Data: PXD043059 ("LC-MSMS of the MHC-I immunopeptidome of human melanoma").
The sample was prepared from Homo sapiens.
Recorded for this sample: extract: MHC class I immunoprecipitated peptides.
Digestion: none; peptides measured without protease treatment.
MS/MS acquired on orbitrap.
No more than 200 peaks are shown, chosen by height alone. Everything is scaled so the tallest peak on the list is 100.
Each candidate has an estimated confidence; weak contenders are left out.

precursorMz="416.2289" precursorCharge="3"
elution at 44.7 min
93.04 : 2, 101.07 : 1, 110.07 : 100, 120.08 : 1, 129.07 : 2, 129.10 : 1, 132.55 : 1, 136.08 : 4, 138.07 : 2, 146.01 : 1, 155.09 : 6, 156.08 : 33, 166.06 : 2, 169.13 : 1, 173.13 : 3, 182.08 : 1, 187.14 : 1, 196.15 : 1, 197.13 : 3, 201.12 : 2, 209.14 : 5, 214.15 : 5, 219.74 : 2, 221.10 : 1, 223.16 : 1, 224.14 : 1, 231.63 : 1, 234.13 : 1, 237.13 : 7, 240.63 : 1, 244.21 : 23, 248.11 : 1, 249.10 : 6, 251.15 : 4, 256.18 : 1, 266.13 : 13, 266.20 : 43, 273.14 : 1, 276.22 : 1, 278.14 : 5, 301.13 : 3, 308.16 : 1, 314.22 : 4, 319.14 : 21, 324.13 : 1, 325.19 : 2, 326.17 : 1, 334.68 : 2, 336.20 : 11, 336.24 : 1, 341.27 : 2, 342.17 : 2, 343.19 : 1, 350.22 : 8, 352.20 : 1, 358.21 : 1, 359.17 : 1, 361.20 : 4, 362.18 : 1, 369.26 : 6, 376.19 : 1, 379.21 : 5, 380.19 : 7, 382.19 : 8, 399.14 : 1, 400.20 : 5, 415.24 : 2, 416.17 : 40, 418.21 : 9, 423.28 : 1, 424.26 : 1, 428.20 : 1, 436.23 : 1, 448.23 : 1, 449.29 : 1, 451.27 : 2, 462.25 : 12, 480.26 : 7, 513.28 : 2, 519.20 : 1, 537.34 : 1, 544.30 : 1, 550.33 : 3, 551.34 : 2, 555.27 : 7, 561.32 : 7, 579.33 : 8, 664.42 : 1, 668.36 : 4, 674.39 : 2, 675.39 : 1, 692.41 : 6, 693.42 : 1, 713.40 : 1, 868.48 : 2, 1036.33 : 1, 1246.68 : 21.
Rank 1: HQITVLHVYH (high, 99%)
PTMs: none; Molecular formula: C58H87N17O14; Monoisotopic mass: 1245.6618 Da; Error: +2.4 ppm; Matched intensity: 61%
Fragment matches: 101.07 imm. Q; 110.07 imm. H; 136.08 imm. Y; 138.07 y(1)-18; 156.08 y(1); 173.13 int(TV-28); 201.12 int(TV); 209.14 int(HV-28); 223.16 int(LH-28); 231.63 b(4)-18^2; 237.13 int(HV); 240.63 b(4)^2; 248.11 b(2)-18; 249.10 b(2)-17; 251.15 int(LH); 266.13 b(2); 278.14 y(4)^2; 301.13 y(2)-18; 319.14 y(2); 334.68 y(5)^2; 350.22 int(VLH); 361.20 b(3)-18; 362.18 b(3)-17; 379.21 b(3); 400.20 y(3)-18; 418.21 y(3); 449.29 int(VLHV); 451.27 int(TVLH); 462.25 b(4)-18; 480.26 b(4); 513.28 int(LHVY); 555.27 y(4); 561.32 b(5)-18; 579.33 b(5); 664.42 a(6); 668.36 y(5); 674.39 b(6)-18; 675.39 b(6)-18 13C; 692.41 b(6); 1246.68 parent